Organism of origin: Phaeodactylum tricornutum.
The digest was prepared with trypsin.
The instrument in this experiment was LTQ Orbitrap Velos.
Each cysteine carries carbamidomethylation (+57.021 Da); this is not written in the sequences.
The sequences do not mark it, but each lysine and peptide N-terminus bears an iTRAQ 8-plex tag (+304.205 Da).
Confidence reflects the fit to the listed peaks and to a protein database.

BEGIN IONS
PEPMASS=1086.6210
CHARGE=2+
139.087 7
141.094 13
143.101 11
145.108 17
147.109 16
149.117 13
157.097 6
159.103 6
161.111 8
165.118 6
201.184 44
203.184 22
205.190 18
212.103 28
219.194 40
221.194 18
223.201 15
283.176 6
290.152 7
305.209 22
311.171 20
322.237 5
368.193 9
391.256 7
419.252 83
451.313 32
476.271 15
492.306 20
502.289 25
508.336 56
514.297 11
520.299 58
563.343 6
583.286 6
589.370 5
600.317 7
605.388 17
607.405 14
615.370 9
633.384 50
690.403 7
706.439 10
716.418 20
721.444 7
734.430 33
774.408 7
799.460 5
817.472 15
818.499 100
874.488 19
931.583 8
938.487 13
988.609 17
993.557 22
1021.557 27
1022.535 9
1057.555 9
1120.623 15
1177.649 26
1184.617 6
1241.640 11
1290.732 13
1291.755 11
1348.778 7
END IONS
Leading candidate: NTLTM(ox)GFVGLPNVGK
Reliability: very strong
Mods: oxidation on M5
Molecular formula: C83[13C]14H162N24[15N]2O27S
Theoretical neutral mass: 2171.2234 Da
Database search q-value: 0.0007
Protein match: Obg-like ATPase homolog (PHATRDRAFT_23371, B7GBB5)
Residues: 26-40
Taxon: Phaeodactylum tricornutum
Peaks accounted for: 157.097 -> internal VG, 212.103 -> internal PN, 305.209 -> intact tag, 311.171 -> internal PNV, 368.193 -> internal PNVG, 391.256 -> a1, 419.252 -> b1, 451.313 -> y1, 492.306 -> a2, 502.289 -> b2-H2O, 508.336 -> y2, 520.299 -> b2, 605.388 -> a3, 607.405 -> y3, 615.370 -> b3-H2O, 633.384 -> b3, 706.439 -> a4, 716.418 -> b4-H2O, 721.444 -> y4, 734.430 -> b4, 817.472 -> b5-CH4SO, 818.499 -> y5, 874.488 -> b6-CH4SO, 931.583 -> y6, 938.487 -> b6, 988.609 -> y7, 1021.557 -> b7-CH4SO, 1120.623 -> b8-CH4SO, 1177.649 -> b9-CH4SO, 1184.617 -> b8, 1241.640 -> b9, 1290.732 -> b10-CH4SO, 1291.755 -> y10